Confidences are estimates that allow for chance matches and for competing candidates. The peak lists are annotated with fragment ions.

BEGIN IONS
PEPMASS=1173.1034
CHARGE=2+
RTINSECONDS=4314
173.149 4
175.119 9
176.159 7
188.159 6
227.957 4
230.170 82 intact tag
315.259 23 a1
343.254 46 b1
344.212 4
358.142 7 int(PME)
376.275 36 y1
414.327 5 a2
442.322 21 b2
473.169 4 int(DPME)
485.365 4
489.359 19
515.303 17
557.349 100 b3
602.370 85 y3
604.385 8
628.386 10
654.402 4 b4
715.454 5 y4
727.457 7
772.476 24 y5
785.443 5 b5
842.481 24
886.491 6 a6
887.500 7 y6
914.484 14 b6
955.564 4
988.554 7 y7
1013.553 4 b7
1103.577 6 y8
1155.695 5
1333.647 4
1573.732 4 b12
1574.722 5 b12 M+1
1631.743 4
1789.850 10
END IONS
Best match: [TMT6plex]-LVDPMEVNDDTDGLPEK[TMT6plex]
Assignment confidence: 99%
Alternative assignments: -
Modifications: a TMT 6/10/11-plex tag on the N-terminus and a TMT 6/10/11-plex tag on K17 | Chemical formula: C95[13C]8H167N21[15N]2O36S | Calculated monoisotopic mass: 2344.1874 Da | Intensity explained: 77% | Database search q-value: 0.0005 | Taxon: Drosophila melanogaster | Order taken from the database: N8-D9, P15-E16

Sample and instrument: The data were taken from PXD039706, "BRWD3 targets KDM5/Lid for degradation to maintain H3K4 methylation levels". Species of origin: Drosophila melanogaster. Enzyme used for proteolysis: trypsin. Tandem mass spectra were obtained on Orbitrap Fusion by means of HCD fragmentation.